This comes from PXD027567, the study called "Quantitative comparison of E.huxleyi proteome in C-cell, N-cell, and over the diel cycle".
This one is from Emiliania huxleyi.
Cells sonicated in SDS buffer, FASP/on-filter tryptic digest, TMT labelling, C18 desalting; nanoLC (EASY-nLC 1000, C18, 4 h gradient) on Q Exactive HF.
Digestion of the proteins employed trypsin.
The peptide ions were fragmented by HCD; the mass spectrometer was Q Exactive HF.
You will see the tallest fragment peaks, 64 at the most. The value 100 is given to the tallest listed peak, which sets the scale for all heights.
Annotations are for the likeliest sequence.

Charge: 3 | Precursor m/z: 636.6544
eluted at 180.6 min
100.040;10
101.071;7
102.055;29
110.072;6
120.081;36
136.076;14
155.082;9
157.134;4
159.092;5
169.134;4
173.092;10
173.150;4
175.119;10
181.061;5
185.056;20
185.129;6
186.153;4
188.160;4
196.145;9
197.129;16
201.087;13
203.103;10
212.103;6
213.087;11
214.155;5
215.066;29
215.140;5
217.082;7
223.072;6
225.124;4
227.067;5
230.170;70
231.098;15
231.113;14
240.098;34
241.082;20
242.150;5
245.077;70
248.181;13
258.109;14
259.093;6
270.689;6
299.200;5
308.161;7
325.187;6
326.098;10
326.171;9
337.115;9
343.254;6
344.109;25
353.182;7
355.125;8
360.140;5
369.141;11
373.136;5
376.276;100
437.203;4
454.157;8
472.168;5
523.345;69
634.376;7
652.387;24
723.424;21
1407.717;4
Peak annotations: 376.276 is y1 | 523.345 is y2 | 652.387 is y3 | 723.424 is y4 | 100.040 is b1 | 215.066 is b2 | 344.109 is b3 | 472.168 is b4 | 634.376 is y3-H2O | 326.098 is b3-H2O | 454.157 is b4-H2O | 355.125 is internal-DEQ-H2O | 360.140 is internal-TEE | 373.136 is internal-DEQ | 101.071 is imm. Q | 102.055 is imm. E | 120.081 is imm. F | 230.170 is tag ion
First choice: [Acetyl]-GDEQLTEEQIAEFK[TMT6plex]
Confidence in the match: secure, 99%
Next best: none close
Mods: acetylation on the N-terminus and a TMT 6/10/11-plex tag on K14
Elemental formula: C80[13C]4H131N18[15N]O31
Monoisotopic mass: 1906.9363 Da
Cleavages seen: 8 of 13
Residues the ladder does not order: L5-I10